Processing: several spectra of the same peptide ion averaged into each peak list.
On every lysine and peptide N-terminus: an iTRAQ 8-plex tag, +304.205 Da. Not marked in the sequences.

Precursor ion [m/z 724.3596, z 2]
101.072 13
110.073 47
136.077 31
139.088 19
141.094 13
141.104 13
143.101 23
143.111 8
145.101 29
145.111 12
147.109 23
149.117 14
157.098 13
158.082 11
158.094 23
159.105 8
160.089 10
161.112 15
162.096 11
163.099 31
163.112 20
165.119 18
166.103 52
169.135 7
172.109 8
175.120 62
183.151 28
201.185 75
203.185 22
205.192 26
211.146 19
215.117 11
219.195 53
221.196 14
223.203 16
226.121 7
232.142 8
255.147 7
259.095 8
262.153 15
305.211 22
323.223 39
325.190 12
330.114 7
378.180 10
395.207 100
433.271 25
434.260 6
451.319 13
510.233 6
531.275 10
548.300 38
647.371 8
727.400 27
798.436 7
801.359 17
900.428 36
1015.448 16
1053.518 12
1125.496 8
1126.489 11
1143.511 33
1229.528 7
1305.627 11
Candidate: QDVGSFDYGR (0.99)
PTMs: only the fixed ones
Explained intensity: 34%
Backbone bonds with an ion: 7 of 9
Taxon: Escherichia coli
Interpreted peaks:
101.072 13 immonium Q
110.073 47 ?
136.077 31 immonium Y
139.088 19 ?
141.094 13 ?
141.104 13 ?
143.101 23 ?
143.111 8 ?
145.101 29 ?
145.111 12 ?
147.109 23 ?
149.117 14 ?
157.098 13 ?
158.082 11 ?
158.094 23 y1-NH3
159.105 8 ?
160.089 10 ?
161.112 15 ?
162.096 11 ?
163.099 31 ?
163.112 20 ?
165.119 18 ?
166.103 52 ?
169.135 7 ?
172.109 8 ?
175.120 62 y1
183.151 28 ?
201.185 75 ?
203.185 22 ?
205.192 26 ?
211.146 19 ?
215.117 11 y2-NH3
219.195 53 ?
221.196 14 ?
223.203 16 ?
226.121 7 ?
232.142 8 y2
255.147 7 ?
259.095 8 ?
262.153 15 ?
305.211 22 tag ion
323.223 39 ?
325.190 12 ?
330.114 7 ?
378.180 10 y3-NH3
395.207 100 y3
433.271 25 b1
434.260 6 ?
451.319 13 ?
510.233 6 y4
531.275 10 b2-NH3
548.300 38 b2
647.371 8 b3
727.400 27 ?
798.436 7 ?
801.359 17 y7
900.428 36 y8
1015.448 16 y9
1053.518 12 b7
1125.496 8 ?
1126.489 11 ?
1143.511 33 ?
1229.528 7 ?
1305.627 11 ?

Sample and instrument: Derived from Escherichia coli. Ion dissociation was performed by HCD.